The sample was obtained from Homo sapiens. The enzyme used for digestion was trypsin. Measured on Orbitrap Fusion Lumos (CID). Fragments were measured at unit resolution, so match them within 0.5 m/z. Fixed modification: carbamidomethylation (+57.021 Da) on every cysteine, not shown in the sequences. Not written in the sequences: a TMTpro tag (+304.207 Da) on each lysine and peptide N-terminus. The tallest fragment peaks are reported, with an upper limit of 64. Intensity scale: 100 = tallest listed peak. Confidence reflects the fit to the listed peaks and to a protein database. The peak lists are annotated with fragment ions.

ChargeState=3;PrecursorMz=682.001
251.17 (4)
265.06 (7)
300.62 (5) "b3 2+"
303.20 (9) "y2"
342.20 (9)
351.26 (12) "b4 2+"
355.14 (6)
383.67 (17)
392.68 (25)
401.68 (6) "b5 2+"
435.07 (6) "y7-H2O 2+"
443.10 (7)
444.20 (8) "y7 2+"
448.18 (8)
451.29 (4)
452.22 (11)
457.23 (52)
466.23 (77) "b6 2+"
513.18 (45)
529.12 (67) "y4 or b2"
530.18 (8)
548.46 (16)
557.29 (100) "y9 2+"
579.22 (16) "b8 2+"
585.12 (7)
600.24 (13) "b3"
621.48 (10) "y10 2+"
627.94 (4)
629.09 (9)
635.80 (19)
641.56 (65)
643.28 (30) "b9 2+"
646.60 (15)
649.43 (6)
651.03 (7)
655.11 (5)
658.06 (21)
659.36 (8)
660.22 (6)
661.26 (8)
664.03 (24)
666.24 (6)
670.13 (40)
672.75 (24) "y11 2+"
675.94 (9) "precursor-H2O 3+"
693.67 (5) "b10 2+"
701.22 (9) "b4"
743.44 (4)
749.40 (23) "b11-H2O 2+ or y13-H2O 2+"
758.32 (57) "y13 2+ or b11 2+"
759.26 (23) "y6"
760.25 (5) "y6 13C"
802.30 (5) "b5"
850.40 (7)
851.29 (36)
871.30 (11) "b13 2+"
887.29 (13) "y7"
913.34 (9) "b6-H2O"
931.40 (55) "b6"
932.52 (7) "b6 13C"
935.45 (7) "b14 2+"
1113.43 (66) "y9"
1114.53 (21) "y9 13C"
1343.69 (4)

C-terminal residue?
R = arginine.

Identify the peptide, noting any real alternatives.
SHATTEPEQTEPEQR (secure)

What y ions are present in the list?
y2, y6, y7, y9, y10 and y11.

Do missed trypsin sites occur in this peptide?
Count: 0.